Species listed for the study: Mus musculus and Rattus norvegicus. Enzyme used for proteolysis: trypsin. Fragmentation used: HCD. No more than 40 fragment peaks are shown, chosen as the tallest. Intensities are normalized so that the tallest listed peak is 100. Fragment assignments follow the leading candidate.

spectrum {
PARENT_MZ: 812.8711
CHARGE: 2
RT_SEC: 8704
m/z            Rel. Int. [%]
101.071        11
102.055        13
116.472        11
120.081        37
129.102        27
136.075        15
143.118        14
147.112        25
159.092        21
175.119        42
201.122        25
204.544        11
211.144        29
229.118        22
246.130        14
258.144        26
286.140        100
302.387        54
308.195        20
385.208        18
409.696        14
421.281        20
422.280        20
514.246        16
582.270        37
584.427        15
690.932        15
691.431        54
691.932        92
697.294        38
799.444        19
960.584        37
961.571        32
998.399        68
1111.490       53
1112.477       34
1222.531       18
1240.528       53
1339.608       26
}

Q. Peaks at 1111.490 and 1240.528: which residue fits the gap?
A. Here the gap is 129.038, a match for glutamate (E) with its residue mass of 129.043.

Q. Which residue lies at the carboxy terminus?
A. R, arginine.

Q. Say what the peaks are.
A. 175.12 y1 +R, 582.27 y4 +MFE, 697.29 y5 +D, 998.40 y7 +WD, 1111.49 y8 +L, 1240.53 y9 +E, 1339.61 y10 +V, 286.14 b3 +DGI, 385.21 b4 +V, 514.25 b5 +E, 1222.53 y9-H2O, 258.14 a3, 201.12 internal VE-CO, 229.12 internal VE, 102.06 imm. E, 120.08 imm. F, 159.09 imm. W, 1112.48 y8 iso1

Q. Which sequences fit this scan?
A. DGIVELWDDMFER
P(correct): 0.99

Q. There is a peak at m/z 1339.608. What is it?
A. It is y10 at m/z 1339.608: the last 10 residues (VELWDDMFER), charge 1+.

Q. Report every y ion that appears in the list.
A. y1, y4, y5, y7, y8, y9 and y10.

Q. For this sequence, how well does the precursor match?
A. Since the calculated m/z is 812.8692, the error works out to +2.3 ppm.